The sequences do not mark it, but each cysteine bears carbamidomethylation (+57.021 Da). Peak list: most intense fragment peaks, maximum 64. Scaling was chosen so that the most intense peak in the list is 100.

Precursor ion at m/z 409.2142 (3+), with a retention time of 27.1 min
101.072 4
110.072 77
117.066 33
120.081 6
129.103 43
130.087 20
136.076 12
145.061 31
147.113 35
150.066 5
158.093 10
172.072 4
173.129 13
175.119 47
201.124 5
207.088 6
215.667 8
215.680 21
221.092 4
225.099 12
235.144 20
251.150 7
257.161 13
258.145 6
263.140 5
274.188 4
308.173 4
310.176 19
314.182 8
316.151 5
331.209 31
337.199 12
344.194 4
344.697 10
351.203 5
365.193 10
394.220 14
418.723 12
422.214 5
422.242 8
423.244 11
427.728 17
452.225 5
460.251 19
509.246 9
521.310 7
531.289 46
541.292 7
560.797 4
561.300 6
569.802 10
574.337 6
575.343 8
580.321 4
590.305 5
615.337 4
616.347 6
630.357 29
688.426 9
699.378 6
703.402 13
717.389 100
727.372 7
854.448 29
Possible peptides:
- SGGGLHSVAEGVR: 99%
Monoisotopic mass: 1224.6211 Da | Intensity explained: 62% | Bonds covered: 10 of 12 | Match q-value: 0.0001 | Protein: Box C/D snoRNA protein 1 (ZNHIT6, Q9NWK9) | Order taken from the database: G3-L5
What each peak is: 175.119 (y1), 274.188 (y2), 331.209 (y3), 460.251 (y4), 531.289 (y5), 630.357 (y6), 717.389 (y7), 854.448 (y8), 427.728 (y8(2+)), 541.292 (y11(2+)), 569.802 (y12(2+)), 145.061 (b2), 509.246 (b6), 158.093 (y1-NH3), 257.161 (y2-NH3), 314.182 (y3-NH3), 699.378 (y7-H2O), 418.723 (y8-H2O(2+)), 560.797 (y12-H2O(2+)), 117.066 (a2), 172.072 (internal GGG), 207.088 (internal HS-H2O), 225.099 (internal HS), 251.150 (internal LH), 258.145 (internal SVA), 308.173 (internal GLH), 365.193 (internal GGLH), 110.072 (imm. H), 561.300 (y12-H2O(2+)+i)

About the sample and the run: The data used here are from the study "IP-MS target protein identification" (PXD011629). Conditions of this sample: material: SDS-PAGE gel band of immunoprecipitate; treatment: immunoprecipitation with monoclonal antibody; extract: antibody pull-down, in-gel digest. Protease used: trypsin. Fragmentation by HCD.